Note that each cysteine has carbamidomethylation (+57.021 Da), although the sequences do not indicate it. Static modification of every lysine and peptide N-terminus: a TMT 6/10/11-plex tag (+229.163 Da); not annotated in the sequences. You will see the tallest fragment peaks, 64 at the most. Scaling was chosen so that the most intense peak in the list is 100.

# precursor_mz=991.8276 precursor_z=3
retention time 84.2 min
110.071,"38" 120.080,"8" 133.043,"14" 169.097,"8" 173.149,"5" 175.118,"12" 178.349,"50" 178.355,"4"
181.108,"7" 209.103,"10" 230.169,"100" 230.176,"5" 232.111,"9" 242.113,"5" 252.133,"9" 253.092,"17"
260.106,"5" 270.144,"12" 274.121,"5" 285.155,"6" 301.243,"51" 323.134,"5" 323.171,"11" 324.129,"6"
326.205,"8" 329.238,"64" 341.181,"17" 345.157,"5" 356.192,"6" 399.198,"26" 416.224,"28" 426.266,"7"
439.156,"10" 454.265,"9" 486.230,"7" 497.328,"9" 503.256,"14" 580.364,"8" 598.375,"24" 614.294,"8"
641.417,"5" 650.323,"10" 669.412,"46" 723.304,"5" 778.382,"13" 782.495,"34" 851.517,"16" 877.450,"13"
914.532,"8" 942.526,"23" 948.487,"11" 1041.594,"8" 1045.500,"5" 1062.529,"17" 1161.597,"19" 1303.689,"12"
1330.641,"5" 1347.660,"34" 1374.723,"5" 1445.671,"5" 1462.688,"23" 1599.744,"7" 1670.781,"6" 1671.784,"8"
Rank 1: VPATALCVFDAHDGEVNAVQFSPGSR
Estimated probability: 99%
Alternative assignments: -
Explained intensity: 88%; Bond coverage: 20 of 25; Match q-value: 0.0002; Protein: Autophagy-related protein 16-1 (ATG16L1, Q676U5); Species: Homo sapiens; Measured neutral mass: 2972.461 Da; Order taken from the database: P2-A3, F9-D10, G14-E15, P23-S25
Ions assigned:
  110.071 immonium H
  120.080 immonium F
  133.043 immonium C(cam)
  169.097 int PA
  175.118 y1
  181.108 int AH-CO
  209.103 int AH
  230.169 tag ion
  232.111 int CV-CO
  242.113 int SPG
  252.133 y5(2+)
  253.092 int HD
  260.106 int CV
  270.144 int PAT
  274.121 int LC
  285.155 int VNA
  301.243 a1
  324.129 int DAH
  329.238 b1
  341.181 int PATA
  345.157 int ALC
  399.198 y4-NH3
  416.224 y4
  439.156 int DAHD
  454.265 int PATAL
  486.230 y5-NH3
  497.328 b3
  503.256 y5
  580.364 b4-H2O
  598.375 b4
  614.294 int PATALC
  641.417 a5
  650.323 y6
  669.412 b5
  778.382 y7
  782.495 b6
  877.450 y8
  914.532 a7
  942.526 b7
  948.487 y9
  1041.594 b8
  1045.500 y10-NH3
  1062.529 y10
  1161.597 y11
  1303.689 b10
  1330.641 y13-NH3
  1347.660 y13
  1374.723 b11
  1445.671 y14-NH3
  1462.688 y14
  1599.744 y15
  1670.781 y16
  1671.784 y16 iso1

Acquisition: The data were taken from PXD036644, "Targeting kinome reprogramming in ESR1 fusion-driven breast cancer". Species in the dataset: Homo sapiens and Mus musculus. Recorded for this sample: material: patient-derived xenograft tumor; clinical group: ER-positive breast cancer; fraction: 05. The proteins were cleaved with trypsin. The spectra come from LTQ Orbitrap, and fragmentation was by HCD.